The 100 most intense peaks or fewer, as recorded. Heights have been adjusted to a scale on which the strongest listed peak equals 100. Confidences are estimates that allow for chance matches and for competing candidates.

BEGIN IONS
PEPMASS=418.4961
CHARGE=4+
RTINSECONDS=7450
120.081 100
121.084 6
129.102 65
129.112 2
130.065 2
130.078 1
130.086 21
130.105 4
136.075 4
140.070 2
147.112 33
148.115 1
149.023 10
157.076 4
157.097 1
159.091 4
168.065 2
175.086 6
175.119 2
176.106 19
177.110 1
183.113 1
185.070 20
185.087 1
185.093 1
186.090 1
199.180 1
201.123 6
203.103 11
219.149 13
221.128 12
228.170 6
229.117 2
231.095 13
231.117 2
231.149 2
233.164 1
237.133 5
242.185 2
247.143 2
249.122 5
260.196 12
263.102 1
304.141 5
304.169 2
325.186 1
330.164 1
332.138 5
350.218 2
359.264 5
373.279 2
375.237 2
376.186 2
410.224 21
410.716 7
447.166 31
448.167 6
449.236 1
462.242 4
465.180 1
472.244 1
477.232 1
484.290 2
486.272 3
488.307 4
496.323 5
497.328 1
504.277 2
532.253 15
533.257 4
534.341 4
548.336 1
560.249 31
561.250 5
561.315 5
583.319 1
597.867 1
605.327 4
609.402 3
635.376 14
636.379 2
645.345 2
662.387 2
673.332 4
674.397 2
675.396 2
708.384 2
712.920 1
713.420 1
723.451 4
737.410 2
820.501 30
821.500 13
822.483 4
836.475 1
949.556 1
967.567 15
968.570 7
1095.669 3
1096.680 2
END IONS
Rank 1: VFTEVKFPNLHVLK, probability 0.99
Formula: C81H127N19O19 | Calculated mass: 1669.9556 Da | Mass error: -0.2 ppm | Matched intensity: 52% | Backbone bonds with an ion: 12 of 13
Peak annotations: 120.081 F immonium; 129.102 y1-H2O; 147.112 y1; 820.501 y7; 130.086 y1-NH3; 967.567 y8; 219.149 a2; 821.500 y7 M+1; 260.196 y2; 968.570 y8 M+1; 121.084 F immonium M+1; 561.315 internal PNLHV; 359.264 y3; 496.323 y4; 723.451 y6; 462.242 internal PNLH; 609.402 y5; 1095.669 y9; 674.397 internal PNLHVL; 504.277 internal EVKF; 247.143 b2; 662.387 y11 2+; 242.185 y2-H2O; 350.218 internal LHV; 1096.680 y9 M+1; 675.396 internal PNLHVL M+1; 484.290 y8 2+; 375.237 internal VKF; 330.164 internal TEV; 477.232 b4; 325.186 internal PNL; 148.115 y1 M+1; 712.920 y12 2+; 497.328 y4 M+1; 713.420 y12 2+ M+1; 597.867 y10 2+; 548.336 y9 2+; 449.236 a4

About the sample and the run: This one is from Saccharomyces cerevisiae. Recorded for this sample: material: whole cell lysate, affinity pulldown eluate; medium: YPD; time: mid-exponential phase. Enzymatic digestion was performed using trypsin. Acquisition was done on Q Exactive.